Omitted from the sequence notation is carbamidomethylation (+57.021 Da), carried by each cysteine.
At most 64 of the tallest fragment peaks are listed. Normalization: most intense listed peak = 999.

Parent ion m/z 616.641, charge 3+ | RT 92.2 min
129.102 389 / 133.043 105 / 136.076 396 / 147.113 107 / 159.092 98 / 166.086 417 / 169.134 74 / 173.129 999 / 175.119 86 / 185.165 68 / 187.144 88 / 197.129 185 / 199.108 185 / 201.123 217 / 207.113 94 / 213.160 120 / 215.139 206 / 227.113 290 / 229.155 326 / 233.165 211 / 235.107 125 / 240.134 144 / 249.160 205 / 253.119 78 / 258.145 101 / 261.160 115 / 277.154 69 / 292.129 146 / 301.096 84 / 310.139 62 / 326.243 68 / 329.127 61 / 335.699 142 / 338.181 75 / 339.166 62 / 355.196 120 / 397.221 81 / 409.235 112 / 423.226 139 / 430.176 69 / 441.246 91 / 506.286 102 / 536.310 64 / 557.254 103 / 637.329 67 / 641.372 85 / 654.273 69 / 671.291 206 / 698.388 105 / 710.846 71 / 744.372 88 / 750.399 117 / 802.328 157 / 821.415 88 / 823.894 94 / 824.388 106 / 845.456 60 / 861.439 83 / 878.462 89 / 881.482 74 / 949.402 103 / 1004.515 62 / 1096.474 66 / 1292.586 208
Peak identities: y1 +K = 147.113, y3 +FE = 423.226, y4 +L = 536.310, y6 +DV = 750.399, y7 +Q = 878.462, b2 +LS = 201.123, b3 +H = 338.181, b6 +LAD = 637.329, y1-H2O = 129.102, y2-H2O = 258.145, y7-NH3 = 861.439, b8-H2O = 821.415, a2 = 173.129
Likeliest peptide: LSHLADTTMQDVLFEK (90%)
Chemical formula: C81H130N20O27S
Monoisotopic mass: 1846.9135 Da
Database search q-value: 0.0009
Residues the ladder does not order: L1-S2, L4-D6, T7-M9, D11-V12, F14-E15

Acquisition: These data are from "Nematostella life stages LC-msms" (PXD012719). This sample is of Nematostella vectensis origin. Digestion: trypsin. MS instrument: Q Exactive | fragmentation: HCD.